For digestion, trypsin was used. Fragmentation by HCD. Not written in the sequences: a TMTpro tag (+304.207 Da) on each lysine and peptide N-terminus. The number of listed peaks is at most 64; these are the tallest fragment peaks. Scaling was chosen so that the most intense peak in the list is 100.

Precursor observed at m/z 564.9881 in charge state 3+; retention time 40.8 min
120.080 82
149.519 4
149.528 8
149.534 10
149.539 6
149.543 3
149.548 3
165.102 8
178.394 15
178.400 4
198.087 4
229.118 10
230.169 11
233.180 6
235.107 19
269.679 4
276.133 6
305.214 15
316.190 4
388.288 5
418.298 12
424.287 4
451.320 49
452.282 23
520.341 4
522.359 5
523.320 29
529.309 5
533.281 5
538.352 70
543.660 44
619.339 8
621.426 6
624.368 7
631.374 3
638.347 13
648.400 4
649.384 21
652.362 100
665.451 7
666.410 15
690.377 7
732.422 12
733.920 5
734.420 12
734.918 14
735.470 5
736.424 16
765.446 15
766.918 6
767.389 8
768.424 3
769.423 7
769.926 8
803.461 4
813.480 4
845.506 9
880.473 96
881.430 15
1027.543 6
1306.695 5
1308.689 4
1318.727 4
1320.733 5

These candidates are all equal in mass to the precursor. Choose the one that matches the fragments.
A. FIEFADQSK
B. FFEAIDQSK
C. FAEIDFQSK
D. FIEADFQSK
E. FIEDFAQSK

Option C.

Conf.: secure, 99%
What each peak is:
120.080: imm F
229.118: internal-ID
269.679: y2(2+)
276.133: internal-FQ
305.214: whole tag
424.287: a1
451.320: y1
452.282: b1
520.341: y2-18
523.320: b2
538.352: y2
624.368: a3
648.400: y3-18
649.384: y3-17
652.362: b3
666.410: y3
765.446: b4
813.480: y4
880.473: b5
1027.543: b6